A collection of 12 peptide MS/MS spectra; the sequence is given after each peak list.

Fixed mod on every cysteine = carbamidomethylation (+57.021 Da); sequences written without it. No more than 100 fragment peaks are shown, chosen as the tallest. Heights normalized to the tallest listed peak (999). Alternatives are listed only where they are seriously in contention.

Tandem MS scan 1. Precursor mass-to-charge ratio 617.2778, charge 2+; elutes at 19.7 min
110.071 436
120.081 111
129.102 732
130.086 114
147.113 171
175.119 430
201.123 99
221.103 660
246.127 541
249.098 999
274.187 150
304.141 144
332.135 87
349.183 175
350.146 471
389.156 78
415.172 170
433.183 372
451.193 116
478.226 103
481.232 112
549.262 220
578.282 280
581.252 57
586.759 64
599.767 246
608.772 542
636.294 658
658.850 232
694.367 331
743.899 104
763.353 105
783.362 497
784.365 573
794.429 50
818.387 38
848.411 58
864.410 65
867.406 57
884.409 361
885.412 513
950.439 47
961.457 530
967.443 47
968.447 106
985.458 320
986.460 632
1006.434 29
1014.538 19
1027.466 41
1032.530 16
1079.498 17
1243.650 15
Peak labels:
175.12	y1 +R
349.18	y3 +SS
478.23	y4 +E
549.26	y5 +A
636.29	y6 +S
783.36	y7 +F
884.41	y8 +T
985.46	y9 +T
249.10	b2 +(-17.03)-QH
350.15	b3 +T
451.19	b4 +T
967.44	y9-H2O
332.14	b3-H2O
433.18	b4-H2O
221.10	a2
110.07	immonium H
120.08	immonium F
Match: (-17.03)-QHTTFSAESSR, 99%
Monoisotopic mass: 1232.5422 Da; Matched intensity: 46%; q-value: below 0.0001; Observed mass: 1232.541 Da; Order taken from the database: Q1-H2

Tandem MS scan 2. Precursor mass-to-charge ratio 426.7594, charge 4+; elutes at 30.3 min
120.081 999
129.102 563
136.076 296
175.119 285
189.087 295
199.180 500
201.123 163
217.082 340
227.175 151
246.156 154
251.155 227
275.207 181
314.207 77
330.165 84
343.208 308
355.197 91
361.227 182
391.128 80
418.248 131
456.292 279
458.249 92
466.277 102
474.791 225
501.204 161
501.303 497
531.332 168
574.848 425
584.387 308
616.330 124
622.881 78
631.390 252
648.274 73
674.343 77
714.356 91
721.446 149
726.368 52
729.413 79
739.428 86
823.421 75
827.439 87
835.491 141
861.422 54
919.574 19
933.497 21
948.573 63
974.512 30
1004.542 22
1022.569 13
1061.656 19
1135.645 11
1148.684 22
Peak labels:
175.12	y1 +R
246.16	y2 +A
343.21	y3 +P
456.29	y4 +L
584.39	y5 +K
721.45	y6 +H
361.23	y6 2+
835.49	y7 +N
418.25	y7 2+
948.57	y8 +L
474.79	y8 2+
1061.66	y9 +L
531.33	y9 2+
1148.68	y10 +S
574.85	y10 2+
631.39	y11 2+ +L
739.43	y13 2+ +SE
227.18	b2 +LI
314.21	b3 +S
466.28	y8-NH3 2+
622.88	y11-NH3 2+
199.18	a2
189.09	internal-SE-CO
201.12	internal-IS
217.08	internal-SE
330.17	internal-ISE
Match: LISELSLLNHKLPAR, 99%
Monoisotopic mass: 1703.0094 Da; Matched intensity: 55%; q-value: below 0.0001; Observed mass: 1703.008 Da; Order taken from the database: none

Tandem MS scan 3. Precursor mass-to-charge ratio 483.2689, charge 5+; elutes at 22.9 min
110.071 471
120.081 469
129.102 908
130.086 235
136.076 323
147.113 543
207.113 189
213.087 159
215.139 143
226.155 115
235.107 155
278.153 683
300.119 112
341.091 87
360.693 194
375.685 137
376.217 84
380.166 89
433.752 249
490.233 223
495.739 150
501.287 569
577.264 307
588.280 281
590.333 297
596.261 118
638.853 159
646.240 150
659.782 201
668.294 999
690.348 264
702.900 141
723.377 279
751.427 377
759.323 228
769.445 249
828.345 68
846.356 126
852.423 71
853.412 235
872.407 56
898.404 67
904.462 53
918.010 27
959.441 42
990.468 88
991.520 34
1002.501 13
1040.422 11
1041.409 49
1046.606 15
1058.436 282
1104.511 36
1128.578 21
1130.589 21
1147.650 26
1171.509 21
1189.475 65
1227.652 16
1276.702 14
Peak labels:
147.11	y1 +K
1046.61	y9
1147.65	y10 +T
1276.70	y11 +E
638.85	y11 2+
702.90	y12 2+ +K
751.43	y13 2+ +P
501.29	y13 3+
918.01	y16 2+ +SFV
129.10	y1-H2O
130.09	y1-NH3
110.07	immonium H
120.08	immonium F
Match: NGHVGISFVPKETGEHLVHVKK, 90%
Monoisotopic mass: 2411.3074 Da; Matched intensity: 34%; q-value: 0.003; Observed mass: 2411.308 Da; Order taken from the database: N1-I6, S7-V9, G14-K21

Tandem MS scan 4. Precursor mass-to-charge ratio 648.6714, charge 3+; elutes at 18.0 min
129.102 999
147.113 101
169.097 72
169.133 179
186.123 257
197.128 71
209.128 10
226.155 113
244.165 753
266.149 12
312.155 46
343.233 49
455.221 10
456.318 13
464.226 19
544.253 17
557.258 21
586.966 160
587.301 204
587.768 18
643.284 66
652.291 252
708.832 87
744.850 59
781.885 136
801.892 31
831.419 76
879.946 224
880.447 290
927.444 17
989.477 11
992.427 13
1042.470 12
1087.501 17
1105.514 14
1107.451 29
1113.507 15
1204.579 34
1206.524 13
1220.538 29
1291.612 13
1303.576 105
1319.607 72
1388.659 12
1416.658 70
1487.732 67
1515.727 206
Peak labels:
147.11	y1 +K
244.17	y2 +P
343.23	y3 +V
456.32	y4 +I
781.89	y14 2+
831.42	y15 2+ +V
879.95	y16 2+ +P
586.97	y16 3+
186.12	b2 +GK
744.85	b14 2+
129.10	y1-H2O
226.16	y2-H2O
169.10	b2-NH3
266.15	b3-NH3
312.16	internal-PVD
587.30	y16 3+ isotope
880.45	y16 2+ isotope
Match: GKPVDSQTSRSESEIVPK, 90%
Monoisotopic mass: 1942.9960 Da; Matched intensity: 70%; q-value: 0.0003; Observed mass: 1942.992 Da; Order taken from the database: G1-K2, D5-E14

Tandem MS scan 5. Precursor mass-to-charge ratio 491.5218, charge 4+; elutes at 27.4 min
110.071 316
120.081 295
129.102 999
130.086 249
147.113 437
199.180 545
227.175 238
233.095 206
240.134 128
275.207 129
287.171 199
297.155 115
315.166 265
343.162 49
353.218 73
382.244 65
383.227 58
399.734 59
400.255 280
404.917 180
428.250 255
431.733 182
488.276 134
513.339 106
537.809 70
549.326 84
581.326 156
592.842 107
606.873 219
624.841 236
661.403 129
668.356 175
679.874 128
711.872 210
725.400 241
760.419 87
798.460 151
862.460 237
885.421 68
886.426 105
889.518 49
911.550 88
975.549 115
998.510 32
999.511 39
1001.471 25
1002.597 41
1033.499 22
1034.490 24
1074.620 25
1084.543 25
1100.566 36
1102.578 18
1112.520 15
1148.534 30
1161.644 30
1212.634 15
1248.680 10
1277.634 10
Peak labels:
147.11	y1 +K
275.21	y2 +K
725.40	y6
862.46	y7 +H
431.73	y7 2+
975.55	y8 +L
488.28	y8 2+
1074.62	y9 +V
537.81	y9 2+
1161.64	y10 +S
581.33	y10 2+
1248.68	y11 +S
624.84	y11 2+
668.36	y12 2+ +S
711.87	y13 2+ +S
227.18	b2 +IL
428.25	b5 +GSG
129.10	y1-H2O
130.09	y1-NH3
661.40	y6-CH4SO
798.46	y7-CH4SO
399.73	y7-CH4SO 2+
911.55	y8-CH4SO
549.33	y10-CH4SO 2+
592.84	y11-CH4SO 2+
679.87	y13-CH4SO 2+
353.22	b4-H2O
199.18	a2
400.26	a5
315.17	internal-LGSG
110.07	immonium H
120.08	immonium F
Match: ILGSGISSSSVLHGM(+15.99)VFKK, 99%
Monoisotopic mass: 1962.0608 Da; Matched intensity: 77%; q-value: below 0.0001; Observed mass: 1962.058 Da; Order taken from the database: G3-G5, G14-F17

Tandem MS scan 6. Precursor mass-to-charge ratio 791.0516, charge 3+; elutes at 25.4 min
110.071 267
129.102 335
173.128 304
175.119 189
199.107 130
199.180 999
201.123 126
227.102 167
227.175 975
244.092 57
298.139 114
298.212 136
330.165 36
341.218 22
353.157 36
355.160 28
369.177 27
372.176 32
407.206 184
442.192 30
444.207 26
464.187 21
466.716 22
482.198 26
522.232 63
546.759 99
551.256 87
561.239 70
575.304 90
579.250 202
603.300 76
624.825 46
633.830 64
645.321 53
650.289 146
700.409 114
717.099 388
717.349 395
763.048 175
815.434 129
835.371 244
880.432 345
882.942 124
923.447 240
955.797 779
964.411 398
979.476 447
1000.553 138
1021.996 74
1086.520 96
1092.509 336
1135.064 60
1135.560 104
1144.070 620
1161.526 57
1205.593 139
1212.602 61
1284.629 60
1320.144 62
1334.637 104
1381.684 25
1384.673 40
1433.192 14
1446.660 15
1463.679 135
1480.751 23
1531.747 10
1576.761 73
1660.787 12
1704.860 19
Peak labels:
175.12	y1 +R
700.41	y6
815.43	y7 +D
1000.55	y9 +GK
633.83	y11 2+ +EH
1381.68	y12 +D
1480.75	y13 +V
882.94	y15 2+ +HF
201.12	b2 +SL
330.17	b3 +E
444.21	b4 +N
624.83	y11-H2O 2+
173.13	a2
110.07	immonium H
Match: SLENYHFVDEHGKDQGINIR, 90%
Monoisotopic mass: 2370.1353 Da; Matched intensity: 14%; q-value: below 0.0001; Observed mass: 2370.133 Da; Order taken from the database: S1-L2, H6-F7, E10-H11, G12-K13, Q15-I19

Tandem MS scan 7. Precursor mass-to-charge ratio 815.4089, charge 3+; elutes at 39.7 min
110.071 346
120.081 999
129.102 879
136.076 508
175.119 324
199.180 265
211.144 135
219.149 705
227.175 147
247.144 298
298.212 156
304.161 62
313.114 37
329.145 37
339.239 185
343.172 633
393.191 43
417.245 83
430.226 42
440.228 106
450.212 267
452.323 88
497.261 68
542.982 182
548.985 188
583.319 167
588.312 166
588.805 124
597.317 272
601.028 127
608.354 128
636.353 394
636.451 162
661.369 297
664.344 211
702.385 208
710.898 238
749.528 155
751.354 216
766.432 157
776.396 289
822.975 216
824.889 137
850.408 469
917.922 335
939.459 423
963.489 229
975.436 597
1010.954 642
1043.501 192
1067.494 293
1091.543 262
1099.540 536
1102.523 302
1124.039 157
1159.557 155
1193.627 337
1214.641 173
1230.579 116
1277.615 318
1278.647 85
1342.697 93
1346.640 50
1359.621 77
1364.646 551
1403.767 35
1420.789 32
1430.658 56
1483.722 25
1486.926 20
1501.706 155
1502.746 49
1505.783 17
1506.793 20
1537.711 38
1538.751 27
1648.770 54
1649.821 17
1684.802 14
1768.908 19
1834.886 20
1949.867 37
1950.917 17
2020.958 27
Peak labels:
175.12	y1 +R
304.16	y2 +E
417.25	y3 +I
661.37	y5 +ML
776.40	y6 +D
939.46	y7 +Y
1102.52	y8 +Y
1230.58	y9 +Q
1359.62	y10 +E
1430.66	y11 +A
1099.54	y17 2+
247.14	b2 +FV
1214.64	b10
1342.70	b11 +Q
219.15	a2
329.15	internal-AEQ
430.23	internal-LCR
120.08	immonium F
136.08	immonium Y
Match: FVLCRPQLAEQYYDMLIER, 99%
Monoisotopic mass: 2443.2028 Da; Matched intensity: 31%; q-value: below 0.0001; Observed mass: 2443.205 Da; Order taken from the database: F1-V2, L3-L8, M15-L16

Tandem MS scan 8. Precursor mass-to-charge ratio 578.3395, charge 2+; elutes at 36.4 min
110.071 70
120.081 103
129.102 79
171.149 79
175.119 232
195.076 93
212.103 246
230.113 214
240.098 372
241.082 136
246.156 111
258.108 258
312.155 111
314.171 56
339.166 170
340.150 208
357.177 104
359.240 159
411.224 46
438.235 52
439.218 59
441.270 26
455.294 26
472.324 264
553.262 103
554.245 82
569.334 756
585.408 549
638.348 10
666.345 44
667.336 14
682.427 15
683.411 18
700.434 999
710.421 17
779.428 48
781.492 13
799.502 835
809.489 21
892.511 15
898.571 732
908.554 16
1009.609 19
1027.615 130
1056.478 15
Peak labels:
175.12	y1 +R
246.16	y2 +A
359.24	y3 +L
472.32	y4 +L
585.41	y5 +L
700.43	y6 +D
799.50	y7 +V
898.57	y8 +V
1027.62	y9 +E
258.11	b2 +QE
357.18	b3 +V
455.29	y4-NH3
682.43	y6-H2O
683.41	y6-NH3
781.49	y7-H2O
1009.61	y9-H2O
240.10	b2-H2O
241.08	b2-NH3
339.17	b3-H2O
340.15	b3-NH3
438.24	b4-H2O
439.22	b4-NH3
553.26	b5-H2O
554.25	b5-NH3
666.35	b6-H2O
667.34	b6-NH3
779.43	b7-H2O
892.51	b8-H2O
230.11	a2
569.33	precursor-H2O 2+
314.17	internal-VVD
441.27	internal-VDLL
Match: QEVVDLLLAR, 99%
Monoisotopic mass: 1154.6659 Da; Matched intensity: 88%; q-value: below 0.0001; Observed mass: 1154.664 Da; Order taken from the database: none

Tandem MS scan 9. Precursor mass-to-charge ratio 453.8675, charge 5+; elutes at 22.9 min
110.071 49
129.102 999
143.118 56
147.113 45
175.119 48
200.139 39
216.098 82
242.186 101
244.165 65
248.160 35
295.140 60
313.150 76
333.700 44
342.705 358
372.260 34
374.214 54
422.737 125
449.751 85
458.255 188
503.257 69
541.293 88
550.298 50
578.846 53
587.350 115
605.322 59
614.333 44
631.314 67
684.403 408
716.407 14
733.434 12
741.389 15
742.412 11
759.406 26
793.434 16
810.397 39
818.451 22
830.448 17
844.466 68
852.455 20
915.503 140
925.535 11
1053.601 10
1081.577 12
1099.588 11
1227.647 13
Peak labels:
147.11	y1 +K
244.17	y2 +P
372.26	y3 +K
587.35	y5 +SQ
684.40	y6 +P
342.71	y6 2+
242.19	b2 +LK
578.85	b11 2+
129.10	y1-H2O
333.70	y6-H2O 2+
216.10	internal-SAG
295.14	internal-PSQ-H2O
313.15	internal-PSQ
110.07	immonium H
Match: LKPPTLIHGQAPSAGLPSQKPK, 90%
Monoisotopic mass: 2264.3005 Da; Matched intensity: 63%; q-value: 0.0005; Observed mass: 2264.301 Da; Order taken from the database: L1-K2, P3-A11, P12-L16, S18-Q19

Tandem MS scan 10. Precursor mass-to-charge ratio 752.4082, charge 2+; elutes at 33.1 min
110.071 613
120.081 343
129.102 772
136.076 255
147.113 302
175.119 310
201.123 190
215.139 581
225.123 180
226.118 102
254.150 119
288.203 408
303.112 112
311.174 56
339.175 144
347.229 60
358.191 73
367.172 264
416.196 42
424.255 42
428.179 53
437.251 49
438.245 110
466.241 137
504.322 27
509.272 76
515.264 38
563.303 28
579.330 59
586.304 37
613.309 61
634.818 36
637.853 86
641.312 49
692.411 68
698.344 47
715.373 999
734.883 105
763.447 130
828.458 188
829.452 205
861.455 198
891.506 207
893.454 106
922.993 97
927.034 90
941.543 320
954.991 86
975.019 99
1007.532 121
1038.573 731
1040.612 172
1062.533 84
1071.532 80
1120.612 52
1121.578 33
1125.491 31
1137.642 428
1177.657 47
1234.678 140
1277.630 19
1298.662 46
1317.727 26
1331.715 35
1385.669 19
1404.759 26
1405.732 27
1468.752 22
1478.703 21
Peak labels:
175.12	y1 +R
288.20	y2 +L
579.33	y4 +QY
692.41	y5 +L
763.45	y6 +A
891.51	y7 +Q
1038.57	y8 +F
1137.64	y9 +V
637.85	y10 2+ +H
1331.72	y11 +G
367.17	b4
466.24	b5 +V
613.31	b6 +F
1120.61	y9-NH3
339.18	a4
438.25	a5
110.07	immonium H
120.08	immonium F
136.08	immonium Y
Match: ATGHVFQALQYLR, 99%
Monoisotopic mass: 1502.7994 Da; Matched intensity: 41%; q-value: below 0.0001; Observed mass: 1502.802 Da; Order taken from the database: A1-T2, Q10-Y11

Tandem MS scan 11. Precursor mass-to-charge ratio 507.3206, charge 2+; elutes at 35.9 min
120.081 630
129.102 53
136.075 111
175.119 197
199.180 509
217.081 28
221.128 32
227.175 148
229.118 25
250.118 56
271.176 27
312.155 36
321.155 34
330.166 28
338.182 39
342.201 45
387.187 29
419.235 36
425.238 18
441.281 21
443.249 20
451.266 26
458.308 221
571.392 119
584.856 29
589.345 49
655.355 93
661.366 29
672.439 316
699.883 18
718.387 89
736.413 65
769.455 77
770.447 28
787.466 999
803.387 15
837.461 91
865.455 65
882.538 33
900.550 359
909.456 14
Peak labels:
175.12	y1 +R
458.31	y4 +GLL
571.39	y5 +L
672.44	y6 +T
787.47	y7 +D
900.55	y8 +L
227.18	b2 +IL
342.20	b3 +D
443.25	b4 +T
271.18	y2-NH3
441.28	y4-NH3
769.46	y7-H2O
770.45	y7-NH3
882.54	y8-H2O
425.24	b4-H2O
199.18	a2
217.08	internal-DT
229.12	internal-LD
312.16	internal-LDT-H2O
330.17	internal-LDT
387.19	internal-DTLG
Match: ILDTLGLLR, 99%
Monoisotopic mass: 1012.6281 Da; Matched intensity: 68%; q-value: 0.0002; Observed mass: 1012.627 Da; Order taken from the database: G6-L8

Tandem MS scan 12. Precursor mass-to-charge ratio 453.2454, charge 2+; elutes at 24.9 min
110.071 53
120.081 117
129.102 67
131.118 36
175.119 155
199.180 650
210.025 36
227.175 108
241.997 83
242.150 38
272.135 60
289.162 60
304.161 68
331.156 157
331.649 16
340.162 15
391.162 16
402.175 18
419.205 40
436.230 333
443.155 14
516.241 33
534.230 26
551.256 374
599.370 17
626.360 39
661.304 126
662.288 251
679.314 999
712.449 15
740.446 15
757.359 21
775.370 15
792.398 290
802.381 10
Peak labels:
175.12	y1 +R
289.16	y2 +N
436.23	y3 +F
551.26	y4 +D
679.31	y5 +Q
340.16	y5 2+
792.40	y6 +L
227.18	b2 +LL
272.14	y2-NH3
419.21	y3-NH3
534.23	y4-NH3
661.30	y5-H2O
662.29	y5-NH3
331.16	y5-H2O 2+
331.65	y5-NH3 2+
775.37	y6-NH3
199.18	a2
242.15	internal-LQ
391.16	internal-QDF
120.08	immonium F
Match: LLQDFNR, 99%
Monoisotopic mass: 904.4767 Da; Matched intensity: 88%; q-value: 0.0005; Observed mass: 904.476 Da; Order taken from the database: none

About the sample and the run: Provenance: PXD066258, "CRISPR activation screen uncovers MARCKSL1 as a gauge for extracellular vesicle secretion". The sample under study is from Homo sapiens. The digestion used trypsin. Fragment ions were generated by HCD.